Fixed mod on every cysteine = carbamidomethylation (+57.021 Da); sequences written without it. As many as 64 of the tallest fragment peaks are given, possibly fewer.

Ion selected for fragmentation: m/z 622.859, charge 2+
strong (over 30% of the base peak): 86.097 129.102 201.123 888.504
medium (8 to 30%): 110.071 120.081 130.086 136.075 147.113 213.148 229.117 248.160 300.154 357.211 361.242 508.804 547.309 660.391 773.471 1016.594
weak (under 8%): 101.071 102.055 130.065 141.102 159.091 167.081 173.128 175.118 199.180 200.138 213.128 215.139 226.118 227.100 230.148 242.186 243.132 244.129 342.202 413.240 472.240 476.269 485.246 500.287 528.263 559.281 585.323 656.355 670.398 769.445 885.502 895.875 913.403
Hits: {"DIKDLIADLTK": "confident"}
Chemical formula: C55H97N13O19
Monoisotopic mass: 1243.7024 Da
Share of listed intensity explained: 78%
Protein's organism: Dreissena polymorpha
Observed mass: 1243.703 Da
Order not shown by the fragments: D1-I2
Interpreted peaks: L/I immonium 86.097, y1-H2O 129.102, y1-NH3 130.086, y1 147.113, a2 201.123, LT internal 215.139, b2 229.117, y2-H2O 230.148, IK internal 242.186, KD internal 244.129, y2 248.160, IAD internal 300.154, DLI internal 342.202, b3 357.211, y3 361.242, DLIA internal 413.240, b4 472.240, y4 476.269, y9-NH3²⁺ 500.287, y9²⁺ 508.804, y5 547.309, b5 585.323, y6 660.391, b7 769.445, y7 773.471, y8 888.504, y9 1016.594

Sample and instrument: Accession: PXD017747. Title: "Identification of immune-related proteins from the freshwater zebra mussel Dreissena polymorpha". The sample was prepared from Dreissena polymorpha. The protease here was trypsin. MS used: Q Exactive HF.